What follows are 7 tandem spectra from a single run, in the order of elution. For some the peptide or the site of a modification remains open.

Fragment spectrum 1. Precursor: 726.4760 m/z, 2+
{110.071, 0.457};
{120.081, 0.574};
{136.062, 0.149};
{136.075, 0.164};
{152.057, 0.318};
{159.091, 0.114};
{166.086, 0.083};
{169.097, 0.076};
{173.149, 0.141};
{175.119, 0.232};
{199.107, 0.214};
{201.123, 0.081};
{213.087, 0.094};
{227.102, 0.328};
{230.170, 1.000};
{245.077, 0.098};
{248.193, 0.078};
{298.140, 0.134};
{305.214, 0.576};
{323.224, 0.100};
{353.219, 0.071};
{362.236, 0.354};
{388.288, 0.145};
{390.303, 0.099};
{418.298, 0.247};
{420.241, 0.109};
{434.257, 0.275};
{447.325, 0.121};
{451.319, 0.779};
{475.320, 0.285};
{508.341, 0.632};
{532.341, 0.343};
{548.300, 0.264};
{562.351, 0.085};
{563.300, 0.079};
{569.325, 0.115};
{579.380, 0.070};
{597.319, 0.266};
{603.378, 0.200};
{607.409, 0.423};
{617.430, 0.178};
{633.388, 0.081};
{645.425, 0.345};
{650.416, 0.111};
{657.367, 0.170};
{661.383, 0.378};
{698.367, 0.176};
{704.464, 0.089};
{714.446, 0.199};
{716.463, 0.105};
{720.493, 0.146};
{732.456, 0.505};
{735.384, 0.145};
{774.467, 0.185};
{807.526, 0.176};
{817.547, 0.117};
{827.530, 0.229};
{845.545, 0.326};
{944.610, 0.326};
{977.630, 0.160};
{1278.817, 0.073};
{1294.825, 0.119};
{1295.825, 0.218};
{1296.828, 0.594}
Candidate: [TMTpro]-GLGLSIVGK[TMTpro] [99%]
Formula: C54[13C]14H120N12[15N]4O17
Share of listed intensity explained: 42%
What each peak is: tag ion (305.214) | b1 (362.236) | a2 (447.325) | y1 (451.319) | b2 (475.320) | y2 (508.341) | b3 (532.341) | y3 (607.409) | a4 (617.430) | b4 (645.425) | a5 (704.464) | b5-H2O (714.446) | y4 (720.493) | b5 (732.456) | y5 (807.526) | a6 (817.547) | b6-H2O (827.530) | b6 (845.545) | b7 (944.610) | y7 (977.630)

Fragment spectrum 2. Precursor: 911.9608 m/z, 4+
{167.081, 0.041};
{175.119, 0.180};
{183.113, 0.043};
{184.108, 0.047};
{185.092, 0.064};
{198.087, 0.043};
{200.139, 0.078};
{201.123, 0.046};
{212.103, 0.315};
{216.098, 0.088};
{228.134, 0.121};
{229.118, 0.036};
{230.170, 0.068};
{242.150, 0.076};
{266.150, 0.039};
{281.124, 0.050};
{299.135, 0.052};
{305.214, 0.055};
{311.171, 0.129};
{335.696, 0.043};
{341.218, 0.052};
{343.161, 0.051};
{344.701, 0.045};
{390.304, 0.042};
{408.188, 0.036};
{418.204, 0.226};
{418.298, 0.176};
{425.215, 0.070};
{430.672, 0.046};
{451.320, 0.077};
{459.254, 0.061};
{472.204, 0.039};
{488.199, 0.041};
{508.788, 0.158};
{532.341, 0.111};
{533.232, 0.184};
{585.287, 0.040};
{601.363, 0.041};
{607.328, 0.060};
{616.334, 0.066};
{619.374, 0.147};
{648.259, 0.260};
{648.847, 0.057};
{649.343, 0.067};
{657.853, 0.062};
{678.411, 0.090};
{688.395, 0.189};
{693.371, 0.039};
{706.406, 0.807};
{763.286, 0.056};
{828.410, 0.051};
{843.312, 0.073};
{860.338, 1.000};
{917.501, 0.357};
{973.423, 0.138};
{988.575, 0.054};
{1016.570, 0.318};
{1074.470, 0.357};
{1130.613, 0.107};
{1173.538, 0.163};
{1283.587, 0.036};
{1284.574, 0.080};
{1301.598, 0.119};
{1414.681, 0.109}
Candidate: [TMTpro]-INSSPNVNTTASGVEDLNIIQVTIPDDDNER [99%]
Formula: C146[13C]7H251N41[15N]2O59
Share of listed intensity explained: 87%
From protein: General transcription factor II-I (GTF2I, P78347)
Protein positions: 828-858
Species: Homo sapiens
What each peak is: internal-SP-H2O (167.081) | y1 (175.119) | internal-VT-H2O (183.113) | internal-PN-CO (184.108) | internal-SP (185.092) | internal-NT-H2O (198.087) | internal-LN-CO (200.139) | internal-VT (201.123) | internal-PN (212.103) | internal-NT (216.098) | internal-LN (228.134) | internal-VE (229.118) | internal-IQ (242.150) | internal-SPN-H2O (281.124) | internal-SPN (299.135) | tag ion (305.214) | internal-PNV (311.171) | internal-LNI (341.218) | internal-DLN (343.161) | a1 (390.304) | y3 (418.204) | b1 (418.298) | internal-PNVN (425.215) | y7^2 (430.672) | internal-EDLN (472.204) | b2 (532.341) | y4 (533.232) | b3-H2O (601.363) | b3 (619.374) | y5 (648.259) | a4 (678.411) | b4-H2O (688.395) | b4 (706.406) | y6 (763.286) | y7-NH3 (843.312) | y7 (860.338) | b6 (917.501) | y8 (973.423) | a7 (988.575) | b7 (1016.570) | y9 (1074.470) | b8 (1130.613) | y10 (1173.538) | y11-H2O (1283.587) | y11-NH3 (1284.574) | y11 (1301.598) | y12 (1414.681)

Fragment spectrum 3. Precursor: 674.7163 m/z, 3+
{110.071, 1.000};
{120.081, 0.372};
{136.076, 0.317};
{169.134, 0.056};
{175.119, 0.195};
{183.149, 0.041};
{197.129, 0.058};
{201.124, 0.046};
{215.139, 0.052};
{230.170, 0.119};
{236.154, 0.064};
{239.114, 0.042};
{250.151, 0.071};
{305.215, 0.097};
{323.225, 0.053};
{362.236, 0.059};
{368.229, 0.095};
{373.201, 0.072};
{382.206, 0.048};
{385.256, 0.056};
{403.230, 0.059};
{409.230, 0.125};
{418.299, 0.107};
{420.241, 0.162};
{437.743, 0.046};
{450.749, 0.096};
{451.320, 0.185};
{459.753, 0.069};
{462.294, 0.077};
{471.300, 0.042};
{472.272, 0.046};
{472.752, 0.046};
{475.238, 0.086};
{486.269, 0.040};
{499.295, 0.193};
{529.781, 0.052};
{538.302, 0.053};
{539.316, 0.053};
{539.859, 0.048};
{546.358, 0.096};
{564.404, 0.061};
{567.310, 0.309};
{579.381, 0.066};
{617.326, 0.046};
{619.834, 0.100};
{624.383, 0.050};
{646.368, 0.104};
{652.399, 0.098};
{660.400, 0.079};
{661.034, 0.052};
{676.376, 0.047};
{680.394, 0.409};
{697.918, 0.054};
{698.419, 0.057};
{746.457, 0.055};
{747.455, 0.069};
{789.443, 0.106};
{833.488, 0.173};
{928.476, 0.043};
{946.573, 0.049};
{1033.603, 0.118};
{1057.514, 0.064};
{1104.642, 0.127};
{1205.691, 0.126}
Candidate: [TMTpro]-DFIHTASISFLTPLR [99%]
Formula: C88[13C]7H149N21[15N]2O25
Share of listed intensity explained: 58%
From protein: Endophilin-B2 (SH3GLB2, Q9NR46)
Protein positions: 131-145
Species: Homo sapiens
What each peak is: immonium H (110.071) | immonium F (120.081) | y1 (175.119) | internal-LT-H2O (197.129) | internal-SI (201.124) | internal-LT (215.139) | internal-HT (239.114) | tag ion (305.215) | y3-NH3 (368.229) | y3 (385.256) | b4^2 (409.230) | b1 (420.241) | b5-H2O^2 (450.749) | b5^2 (459.753) | b6-H2O^2 (486.269) | b7-H2O^2 (529.781) | a2 (539.316) | b2 (567.310) | a3 (652.399) | b3 (680.394) | y6 (746.457) | y7 (833.488) | y8 (946.573) | y9 (1033.603) | y10 (1104.642) | y11 (1205.691)
Probable co-eluting peptide: [TMTpro]-LQNEIEDLM[Oxidation]VDVER, charge 3, m/z 675.02; its peaks: y3 (403.230) | b2 (546.358) | y5 (617.326) | b3 (660.400) | b4 (789.443)

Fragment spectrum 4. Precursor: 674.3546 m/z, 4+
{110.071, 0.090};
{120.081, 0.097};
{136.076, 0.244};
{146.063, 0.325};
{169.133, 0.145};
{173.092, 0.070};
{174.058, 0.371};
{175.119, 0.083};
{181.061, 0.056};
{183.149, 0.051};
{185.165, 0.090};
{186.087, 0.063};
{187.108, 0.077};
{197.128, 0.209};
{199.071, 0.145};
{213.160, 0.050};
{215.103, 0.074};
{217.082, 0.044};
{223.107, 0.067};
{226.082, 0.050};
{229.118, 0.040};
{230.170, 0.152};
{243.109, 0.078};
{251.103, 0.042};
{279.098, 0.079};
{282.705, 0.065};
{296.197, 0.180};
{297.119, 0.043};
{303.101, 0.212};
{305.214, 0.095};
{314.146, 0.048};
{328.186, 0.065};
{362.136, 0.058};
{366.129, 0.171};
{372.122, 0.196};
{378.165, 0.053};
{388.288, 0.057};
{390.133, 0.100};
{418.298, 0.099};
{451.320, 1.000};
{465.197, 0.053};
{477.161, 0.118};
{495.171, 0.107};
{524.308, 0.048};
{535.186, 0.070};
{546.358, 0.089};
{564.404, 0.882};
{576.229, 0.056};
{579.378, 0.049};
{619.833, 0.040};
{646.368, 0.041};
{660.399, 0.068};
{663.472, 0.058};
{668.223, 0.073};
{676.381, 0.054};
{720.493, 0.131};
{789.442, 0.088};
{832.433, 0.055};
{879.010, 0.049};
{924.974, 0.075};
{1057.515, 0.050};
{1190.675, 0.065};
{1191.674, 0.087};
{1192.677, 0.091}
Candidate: [Acetyl]-MESYDVIANQPVVIDNGSGVIK[TMTpro] [90%]
Formula: C112[13C]7H193N27[15N]2O39S
Share of listed intensity explained: 75%
From protein: Alpha-centractin (ACTR1A, P61163)
Protein positions: 1-22
Species: Homo sapiens
What each peak is: immonium Y (136.076) | a1 (146.063) | internal-PV-CO (169.133) | b1 (174.058) | internal-VI-CO (185.165) | internal-AN (186.087) | internal-DV-CO (187.108) | internal-PV (197.128) | internal-ES-H2O (199.071) | internal-VI (213.160) | internal-DV (215.103) | internal-ES (217.082) | internal-SY-CO (223.107) | internal-ID (229.118) | internal-NQ (243.109) | internal-SY (251.103) | internal-YD (279.098) | y2^2 (282.705) | internal-PVV (296.197) | b2 (303.101) | tag ion (305.214) | internal-ANQ (314.146) | internal-DVI (328.186) | a3 (362.136) | internal-SYD (366.129) | b3-H2O (372.122) | internal-YDV (378.165) | b3 (390.133) | y1 (451.320) | internal-SYDV (465.197) | internal-ESYD (495.171) | internal-PVVID (524.308) | b4-H2O (535.186) | y2 (564.404) | y3 (663.472) | b5 (668.223) | y4 (720.493)

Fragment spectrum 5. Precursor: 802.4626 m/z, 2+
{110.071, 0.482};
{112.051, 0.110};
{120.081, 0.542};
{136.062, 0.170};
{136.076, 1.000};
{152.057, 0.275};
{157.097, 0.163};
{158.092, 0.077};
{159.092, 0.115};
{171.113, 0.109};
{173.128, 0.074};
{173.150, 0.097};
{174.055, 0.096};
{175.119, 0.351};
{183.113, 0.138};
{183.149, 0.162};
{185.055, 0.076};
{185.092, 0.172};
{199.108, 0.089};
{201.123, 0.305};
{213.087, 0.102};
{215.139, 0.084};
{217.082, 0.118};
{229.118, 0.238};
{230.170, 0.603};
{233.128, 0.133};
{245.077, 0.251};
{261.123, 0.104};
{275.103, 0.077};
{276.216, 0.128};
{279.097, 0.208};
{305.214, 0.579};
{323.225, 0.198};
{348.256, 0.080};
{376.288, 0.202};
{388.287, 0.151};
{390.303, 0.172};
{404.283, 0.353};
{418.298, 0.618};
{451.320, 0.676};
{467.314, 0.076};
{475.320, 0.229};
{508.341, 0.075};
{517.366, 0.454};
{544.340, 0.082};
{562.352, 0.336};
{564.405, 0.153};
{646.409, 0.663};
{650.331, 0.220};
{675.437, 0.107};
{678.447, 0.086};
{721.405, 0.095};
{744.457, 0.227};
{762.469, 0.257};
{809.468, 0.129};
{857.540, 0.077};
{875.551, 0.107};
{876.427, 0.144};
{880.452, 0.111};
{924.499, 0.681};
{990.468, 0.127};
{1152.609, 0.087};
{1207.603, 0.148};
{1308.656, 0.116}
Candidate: [TMTpro]-VWMIDFGK[TMTpro] [60%]; alternatively [TMTpro]-GLLSSLDHTSIR at M+1 [20%]; alternatively something unlisted [20%]
What each peak is for the leading candidate: immonium F (120.081) | immonium W (159.092) | tag ion (305.214) | a1 (376.288) | b1 (404.283) | y1 (451.320) | y2 (508.341) | b3 (721.405)

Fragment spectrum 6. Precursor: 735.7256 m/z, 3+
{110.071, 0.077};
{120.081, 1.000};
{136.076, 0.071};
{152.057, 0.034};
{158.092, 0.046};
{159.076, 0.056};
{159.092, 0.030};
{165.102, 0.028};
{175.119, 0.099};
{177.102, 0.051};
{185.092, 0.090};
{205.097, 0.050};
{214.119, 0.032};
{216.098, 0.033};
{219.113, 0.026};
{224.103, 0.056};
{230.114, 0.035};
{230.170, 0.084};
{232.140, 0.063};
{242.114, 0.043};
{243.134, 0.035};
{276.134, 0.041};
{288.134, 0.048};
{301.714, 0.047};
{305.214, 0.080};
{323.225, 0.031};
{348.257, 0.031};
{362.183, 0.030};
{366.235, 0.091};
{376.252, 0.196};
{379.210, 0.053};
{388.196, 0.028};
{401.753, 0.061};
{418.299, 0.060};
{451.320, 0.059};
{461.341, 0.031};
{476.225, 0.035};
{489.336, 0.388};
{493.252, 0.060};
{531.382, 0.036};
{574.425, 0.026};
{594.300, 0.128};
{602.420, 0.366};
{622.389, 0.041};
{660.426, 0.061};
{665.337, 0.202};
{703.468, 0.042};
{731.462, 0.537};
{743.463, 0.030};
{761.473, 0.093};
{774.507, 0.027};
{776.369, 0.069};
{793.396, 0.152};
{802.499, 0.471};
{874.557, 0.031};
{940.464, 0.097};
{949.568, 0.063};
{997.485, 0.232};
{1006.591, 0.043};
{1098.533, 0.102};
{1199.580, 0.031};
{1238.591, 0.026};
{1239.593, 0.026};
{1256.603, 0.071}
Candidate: [TMTpro]-ALLEAFGTTGFQATNFGR [99%]
Formula: C94[13C]7H154N24[15N]2O29
Share of listed intensity explained: 80%
From protein: Deoxyhypusine synthase (DHPS, P49366)
Protein positions: 44-61
Species: Homo sapiens
What each peak is: immonium F (120.081) | y1-NH3 (158.092) | internal-GT (159.076) | y1 (175.119) | internal-FG-CO (177.102) | internal-FG (205.097) | internal-TN (216.098) | internal-AF (219.113) | y2 (232.140) | internal-LE (243.134) | internal-FQ (276.134) | tag ion (305.214) | a1 (348.257) | y3-NH3 (362.183) | b1 (376.252) | y3 (379.210) | y7-H2O^2 (388.196) | a2 (461.341) | y4-NH3 (476.225) | b2 (489.336) | y4 (493.252) | a3 (574.425) | y5 (594.300) | b3 (602.420) | y6 (665.337) | a4 (703.468) | b4 (731.462) | a5 (774.507) | y7-NH3 (776.369) | y7 (793.396) | b5 (802.499) | y8 (940.464) | b6 (949.568) | y9 (997.485) | b7 (1006.591) | y10 (1098.533) | y11 (1199.580) | y12-H2O (1238.591) | y12-H2O 13C (1239.593) | y12 (1256.603)

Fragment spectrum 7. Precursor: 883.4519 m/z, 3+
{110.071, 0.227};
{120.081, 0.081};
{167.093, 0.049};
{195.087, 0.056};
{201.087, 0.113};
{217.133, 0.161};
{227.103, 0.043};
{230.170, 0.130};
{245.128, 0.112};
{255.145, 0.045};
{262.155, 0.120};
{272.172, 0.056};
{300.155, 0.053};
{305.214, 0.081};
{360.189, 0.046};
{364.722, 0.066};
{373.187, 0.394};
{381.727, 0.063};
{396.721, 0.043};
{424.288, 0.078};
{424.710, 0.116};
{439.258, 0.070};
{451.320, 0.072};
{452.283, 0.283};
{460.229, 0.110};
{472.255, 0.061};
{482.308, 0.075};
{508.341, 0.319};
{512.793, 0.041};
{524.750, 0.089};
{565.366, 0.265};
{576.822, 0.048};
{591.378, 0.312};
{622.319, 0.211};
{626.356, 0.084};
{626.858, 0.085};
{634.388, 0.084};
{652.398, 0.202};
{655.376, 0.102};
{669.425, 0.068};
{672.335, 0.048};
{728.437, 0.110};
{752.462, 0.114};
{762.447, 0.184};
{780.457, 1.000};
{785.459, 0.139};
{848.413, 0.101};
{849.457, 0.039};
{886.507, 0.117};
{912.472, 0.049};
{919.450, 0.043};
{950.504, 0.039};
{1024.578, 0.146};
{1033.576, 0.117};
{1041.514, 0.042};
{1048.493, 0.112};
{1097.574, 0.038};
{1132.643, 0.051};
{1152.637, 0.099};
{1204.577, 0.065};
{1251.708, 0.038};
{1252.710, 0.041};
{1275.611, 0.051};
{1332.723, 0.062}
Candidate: [TMTpro]-AMDPEAEVLLAYEMNGQPLPR [90%]
Formula: C110[13C]7H187N27[15N]2O36S2
Share of listed intensity explained: 12%
From protein: Sulfite oxidase, mitochondrial (SUOX, P51687)
Protein positions: 339-359
Species: Homo sapiens
What each peak is: y2-NH3 (255.145) | y2 (272.172) | tag ion (305.214) | y4 (482.308) | b3 (622.319) | b5 (848.413) | y8 (912.472) | b6 (919.450) | y9 (1041.514) | b7 (1048.493) | y10 (1204.577) | y11 (1275.611)
Probable co-eluting peptide: [TMTpro]-FLSQPFQVAEVFTGHM[Oxidation]GK[TMTpro], charge 3, m/z 883.14; its peaks: y1 (451.320) | y2 (508.341) | b2 (565.366) | b3 (652.398) | y3 (655.376) | b4 (780.457) | y5 (849.457) | y6 (950.504) | b6 (1024.578) | y7 (1097.574) | b7 (1152.637) | b8 (1251.708)

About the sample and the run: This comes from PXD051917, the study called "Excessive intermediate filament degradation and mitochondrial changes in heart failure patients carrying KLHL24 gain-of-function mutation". The specimen is from Homo sapiens. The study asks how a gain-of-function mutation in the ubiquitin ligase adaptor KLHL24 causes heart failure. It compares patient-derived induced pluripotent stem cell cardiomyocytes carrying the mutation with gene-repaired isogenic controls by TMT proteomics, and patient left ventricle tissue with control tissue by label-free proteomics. Cardiomyocytes were lysed in SDS, reduced, alkylated, digested with trypsin, labelled with TMTpro, pooled and split into 20 high-pH fractions. FFPE heart tissue was digested label-free. Both were run on nanoLC C18 with Orbitrap Exploris 480 DDA. The peptides result from digestion with trypsin. Fragmentation: HCD; instrument: Orbitrap Exploris 480.